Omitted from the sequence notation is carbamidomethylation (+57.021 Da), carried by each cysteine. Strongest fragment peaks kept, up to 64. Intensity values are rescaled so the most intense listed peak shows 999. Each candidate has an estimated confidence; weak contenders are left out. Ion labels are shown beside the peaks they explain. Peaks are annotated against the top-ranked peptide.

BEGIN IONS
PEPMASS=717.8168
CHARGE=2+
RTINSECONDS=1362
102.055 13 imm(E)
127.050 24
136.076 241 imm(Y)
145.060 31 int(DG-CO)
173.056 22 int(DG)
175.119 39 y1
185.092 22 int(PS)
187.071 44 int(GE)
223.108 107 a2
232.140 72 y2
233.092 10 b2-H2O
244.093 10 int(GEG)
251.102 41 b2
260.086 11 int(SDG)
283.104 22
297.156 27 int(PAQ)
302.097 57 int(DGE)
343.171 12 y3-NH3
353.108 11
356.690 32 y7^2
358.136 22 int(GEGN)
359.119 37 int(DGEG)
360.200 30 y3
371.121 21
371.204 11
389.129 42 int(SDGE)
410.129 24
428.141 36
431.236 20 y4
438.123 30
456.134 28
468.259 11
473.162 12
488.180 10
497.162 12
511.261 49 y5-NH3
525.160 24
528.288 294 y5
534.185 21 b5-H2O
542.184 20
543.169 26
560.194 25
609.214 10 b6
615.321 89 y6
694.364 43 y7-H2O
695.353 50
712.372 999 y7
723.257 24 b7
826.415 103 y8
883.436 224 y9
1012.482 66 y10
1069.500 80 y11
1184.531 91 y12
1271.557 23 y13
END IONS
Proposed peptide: YSDGEGNPSPAQGR
Match probability: 0.99
Molecular formula: C58H87N19O24 | Theoretical neutral mass: 1433.6171 Da | Error: +1.3 ppm | Share of listed intensity explained: 88% | Backbone bonds with an ion: 13 of 13 | Organism: Homo sapiens | Residues the ladder does not order: none

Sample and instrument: Species sampled: Homo sapiens. Recorded for this sample: material: breast tumour tissue (FFPE) spiked with super-SILAC mix. Fragmentation was carried out by HCD.